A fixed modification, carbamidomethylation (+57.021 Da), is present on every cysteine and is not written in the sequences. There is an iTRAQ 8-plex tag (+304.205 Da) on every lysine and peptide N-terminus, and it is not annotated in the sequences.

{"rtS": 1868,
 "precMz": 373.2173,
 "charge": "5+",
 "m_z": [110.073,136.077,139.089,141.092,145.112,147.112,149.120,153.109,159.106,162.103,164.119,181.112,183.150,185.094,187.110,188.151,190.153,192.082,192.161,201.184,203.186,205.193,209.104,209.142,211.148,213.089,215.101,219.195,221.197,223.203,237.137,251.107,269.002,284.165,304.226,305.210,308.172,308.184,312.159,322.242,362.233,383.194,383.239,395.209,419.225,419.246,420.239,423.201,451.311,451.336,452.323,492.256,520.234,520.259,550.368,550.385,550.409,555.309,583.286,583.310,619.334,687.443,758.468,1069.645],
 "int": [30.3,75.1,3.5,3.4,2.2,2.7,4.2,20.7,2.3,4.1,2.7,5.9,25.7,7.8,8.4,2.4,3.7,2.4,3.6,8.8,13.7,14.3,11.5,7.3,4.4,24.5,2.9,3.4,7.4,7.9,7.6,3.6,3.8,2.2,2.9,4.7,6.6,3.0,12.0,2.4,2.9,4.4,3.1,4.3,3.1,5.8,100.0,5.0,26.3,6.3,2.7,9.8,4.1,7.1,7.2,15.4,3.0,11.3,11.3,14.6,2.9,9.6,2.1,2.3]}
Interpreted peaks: 451.311 y1 +K, 550.385 y2 +V, 687.443 y3 +H, 758.468 y4 +A, 1069.645 y7 +PDV, 420.239 b1 +D, 583.310 b2 +Y, 555.309 a2, 209.104 int. AH, 215.101 int. DV, 308.172 int. VAH, 383.194 int. PDVA, 423.201 int. DVAH, 110.073 imm H, 136.077 imm Y, 305.210 cleaved tag
Putative IDs:
  DYPLPDVAHVK - 99%
Modifications: only the fixed ones; Molecular formula: C72[13C]14H136N20[15N]2O23; Precursor mass error: -3.1 ppm; Intensity explained: 51%; Protein match: Cytochrome c oxidase subunit 4 (COX4I1, A0ABI7WGZ5); Location: 52-62; Residues whose order the peaks leave open: P3-L4, P5-V7

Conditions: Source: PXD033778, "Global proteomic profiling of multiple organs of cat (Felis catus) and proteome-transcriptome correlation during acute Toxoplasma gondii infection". The sample under study is from Felis catus. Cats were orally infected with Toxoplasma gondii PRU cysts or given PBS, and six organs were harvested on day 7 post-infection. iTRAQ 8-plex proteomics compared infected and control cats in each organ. Recorded for this sample: time: 7 days post-infection. Digestion protease: trypsin. Measurements were performed with TripleTOF 5600 as the instrument.